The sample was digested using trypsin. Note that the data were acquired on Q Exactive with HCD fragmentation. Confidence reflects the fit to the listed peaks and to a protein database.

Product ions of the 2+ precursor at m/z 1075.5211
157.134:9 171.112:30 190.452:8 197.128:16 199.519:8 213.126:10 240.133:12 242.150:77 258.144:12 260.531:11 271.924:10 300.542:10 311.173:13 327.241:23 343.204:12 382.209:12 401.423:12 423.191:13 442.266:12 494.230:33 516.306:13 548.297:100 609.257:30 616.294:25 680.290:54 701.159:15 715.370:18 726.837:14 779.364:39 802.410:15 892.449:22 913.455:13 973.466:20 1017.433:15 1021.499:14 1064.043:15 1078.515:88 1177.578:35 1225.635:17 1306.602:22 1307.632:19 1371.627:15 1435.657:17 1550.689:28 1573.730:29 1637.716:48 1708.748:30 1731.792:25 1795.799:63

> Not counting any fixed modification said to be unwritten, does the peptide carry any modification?
Yes, the peptide carries oxidation on M19.

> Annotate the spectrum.
y3 at 423.19, y4 at 494.23, y5 at 609.26, y6 at 680.29, y7 at 779.36, y8 at 892.45, y9 at 1021.50, y10 at 1078.52, y11 at 1177.58, y12 at 1306.60, y13 at 1435.66, y14 at 1550.69, y15 at 1637.72, y16 at 1708.75, y17 at 1795.80, b2 at 171.11, b3 at 242.15, b5 at 442.27, b8 at 715.37, b10 at 973.47, y2-H2O at 258.14, y6-CH4SO at 616.29, y15-CH4SO at 1573.73, y17-CH4SO at 1731.79

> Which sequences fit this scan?
VAAISASDEEVGELVADAM(ox)EK, 90%

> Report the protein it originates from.
Chaperonin GroEL (groL, B0MGN8, Anaerostipes caccae), residues 146 to 166.